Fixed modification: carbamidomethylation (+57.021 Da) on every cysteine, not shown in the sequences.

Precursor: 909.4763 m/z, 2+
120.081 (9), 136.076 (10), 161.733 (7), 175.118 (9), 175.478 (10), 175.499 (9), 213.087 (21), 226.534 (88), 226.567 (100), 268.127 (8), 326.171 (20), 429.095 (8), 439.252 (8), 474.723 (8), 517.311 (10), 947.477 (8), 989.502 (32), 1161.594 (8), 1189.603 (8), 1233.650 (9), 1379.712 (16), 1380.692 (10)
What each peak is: 989.50 [y9] | 213.09 [b2] | 326.17 [b3] | 1379.71 [y13] | 136.08 [immonium Y] | 517.31 [y5] | 120.08 [immonium F] | 175.12 [y1] | 1161.59 [y11] | 439.25 [b4]
Interpretation: PDIIFAATPPYDGTLAR
Confidence: 90%
Next best: none
PTMs: none; Chemical formula: C84H128N20O25; Calculated mass: 1816.9359 Da; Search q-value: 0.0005; Termini: one end was not made by the enzyme

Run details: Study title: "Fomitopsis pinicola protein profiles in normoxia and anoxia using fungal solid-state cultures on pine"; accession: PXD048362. Sample source (organism): Fomitopsis pinicola. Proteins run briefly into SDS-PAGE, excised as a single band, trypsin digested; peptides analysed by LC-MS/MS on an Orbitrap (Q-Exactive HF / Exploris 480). Proteins were digested with trypsin. Measured on Orbitrap Exploris 480.